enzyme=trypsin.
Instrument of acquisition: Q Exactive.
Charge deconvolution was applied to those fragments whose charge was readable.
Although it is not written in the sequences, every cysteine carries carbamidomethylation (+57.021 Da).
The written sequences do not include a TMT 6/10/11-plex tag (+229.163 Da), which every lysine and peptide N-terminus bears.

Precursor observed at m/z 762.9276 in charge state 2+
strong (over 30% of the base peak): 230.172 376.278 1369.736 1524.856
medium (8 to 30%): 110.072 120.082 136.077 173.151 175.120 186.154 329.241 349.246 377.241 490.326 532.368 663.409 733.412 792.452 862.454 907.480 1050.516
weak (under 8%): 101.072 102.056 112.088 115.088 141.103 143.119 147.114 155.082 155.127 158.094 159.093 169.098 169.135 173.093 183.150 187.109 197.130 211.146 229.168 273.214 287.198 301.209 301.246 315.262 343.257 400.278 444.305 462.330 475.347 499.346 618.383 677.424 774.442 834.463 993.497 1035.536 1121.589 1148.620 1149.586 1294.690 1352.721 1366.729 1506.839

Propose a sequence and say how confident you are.
  FLQDEMGVK	99%

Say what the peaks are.
101.07 = immonium Q | 102.06 = immonium E | 120.08 = immonium F | 230.17 = tag ion | 349.25 = a1 | 376.28 = y1 | 377.24 = b1 | 462.33 = a2 | 475.35 = y2 | 490.33 = b2 | 532.37 = y3 | 618.38 = b3 | 663.41 = y4 | 733.41 = b4 | 774.44 = y5-H2O | 792.45 = y5 | 834.46 = a5 | 862.45 = b5 | 907.48 = y6 | 993.50 = b6 | 1035.54 = y7 | 1050.52 = b7 | 1121.59 = a8 | 1148.62 = y8 | 1149.59 = b8 | 1524.86 = parent

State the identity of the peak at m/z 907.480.
m/z 907.480: y6, the last 6 residues (DEMGVK), charge 1+.

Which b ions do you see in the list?
b1, b2, b3, b4, b5, b6, b7 and b8.

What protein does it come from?
Isocitrate dehydrogenase [NADP] (icd1, Q0K790), residues 178 to 186.

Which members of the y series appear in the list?
y1, y2, y3, y4, y5, y6, y7 and y8.